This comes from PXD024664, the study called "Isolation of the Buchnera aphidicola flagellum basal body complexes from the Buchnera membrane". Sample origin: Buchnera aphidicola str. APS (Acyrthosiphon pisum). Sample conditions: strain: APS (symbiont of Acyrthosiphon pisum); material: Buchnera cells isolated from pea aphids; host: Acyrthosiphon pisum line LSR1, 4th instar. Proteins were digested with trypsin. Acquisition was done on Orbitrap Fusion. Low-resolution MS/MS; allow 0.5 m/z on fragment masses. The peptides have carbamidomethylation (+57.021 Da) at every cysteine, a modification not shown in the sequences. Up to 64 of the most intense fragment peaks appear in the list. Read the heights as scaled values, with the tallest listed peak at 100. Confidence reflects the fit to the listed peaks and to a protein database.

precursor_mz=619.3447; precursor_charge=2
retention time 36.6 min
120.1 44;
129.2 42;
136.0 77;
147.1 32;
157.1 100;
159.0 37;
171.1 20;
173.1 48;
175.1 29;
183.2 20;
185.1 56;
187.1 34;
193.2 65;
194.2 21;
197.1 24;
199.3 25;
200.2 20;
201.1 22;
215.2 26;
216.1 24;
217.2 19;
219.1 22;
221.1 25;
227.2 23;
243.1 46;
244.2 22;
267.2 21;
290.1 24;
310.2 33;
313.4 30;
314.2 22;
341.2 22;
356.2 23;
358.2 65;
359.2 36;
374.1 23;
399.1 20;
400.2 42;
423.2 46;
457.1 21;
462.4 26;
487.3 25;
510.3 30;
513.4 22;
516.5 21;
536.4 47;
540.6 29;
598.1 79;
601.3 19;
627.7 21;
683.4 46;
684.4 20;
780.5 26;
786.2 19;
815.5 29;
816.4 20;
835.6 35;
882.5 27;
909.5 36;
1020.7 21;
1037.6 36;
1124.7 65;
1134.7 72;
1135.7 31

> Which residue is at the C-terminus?
That is lysine (K).

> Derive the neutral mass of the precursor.
1236.675 Da = 2 × (m/z − 1.00728).

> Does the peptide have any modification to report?
Nope.

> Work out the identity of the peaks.
147.1 (y1 +K), 310.2 (y2 +Y), 423.2 (y3 +L), 536.4 (y4 +L), 780.5 (y6 +MI), 909.5 (y7 +E), 1037.6 (y8 +Q), 1124.7 (y9 +S), 201.1 (b2 +IS), 815.5 (b7), 129.2 (y1-H2O), 183.2 (b2-H2O), 173.1 (a2), 136.0 (imm. Y)

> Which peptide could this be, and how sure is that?
ISQEMILLYK - 99%

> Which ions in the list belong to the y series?
y1, y2, y3, y4, y6, y7, y8 and y9.

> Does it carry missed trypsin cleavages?
No, none.